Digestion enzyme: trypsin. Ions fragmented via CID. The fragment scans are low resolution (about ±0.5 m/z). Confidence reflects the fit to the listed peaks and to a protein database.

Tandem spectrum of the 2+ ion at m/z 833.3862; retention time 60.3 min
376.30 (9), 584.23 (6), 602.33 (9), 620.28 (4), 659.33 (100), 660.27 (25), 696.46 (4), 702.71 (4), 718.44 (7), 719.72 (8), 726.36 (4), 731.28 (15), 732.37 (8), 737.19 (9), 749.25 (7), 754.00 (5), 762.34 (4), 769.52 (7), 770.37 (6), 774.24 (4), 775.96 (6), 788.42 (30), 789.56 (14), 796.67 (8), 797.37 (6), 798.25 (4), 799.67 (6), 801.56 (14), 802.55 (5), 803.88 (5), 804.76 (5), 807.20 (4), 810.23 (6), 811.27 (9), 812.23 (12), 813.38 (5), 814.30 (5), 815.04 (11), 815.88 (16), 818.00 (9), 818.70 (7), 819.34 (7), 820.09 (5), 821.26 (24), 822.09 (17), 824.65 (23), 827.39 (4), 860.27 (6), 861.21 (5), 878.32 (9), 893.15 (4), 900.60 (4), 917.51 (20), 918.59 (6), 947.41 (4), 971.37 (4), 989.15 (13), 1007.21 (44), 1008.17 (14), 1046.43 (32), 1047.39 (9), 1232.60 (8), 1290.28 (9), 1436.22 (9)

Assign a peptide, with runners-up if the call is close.
SADC[Carbamidomethyl]SVEEEPWK[TMT6plex]
Match confidence: 99%
Not ruled out: none in contention

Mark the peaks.
376.30 y1, 620.28 b6, 659.33 y3, 660.27 y3 iso1, 731.28 b7-H2O, 732.37 b7-H2O iso1, 749.25 b7, 788.42 y4, 789.56 y4 iso1, 824.65 parent-H2O(2+), 860.27 b8-H2O, 878.32 b8, 917.51 y5, 918.59 y5 iso1, 1007.21 b9, 1008.17 b9 iso1, 1046.43 y6, 1047.39 y6 iso1, 1232.60 y8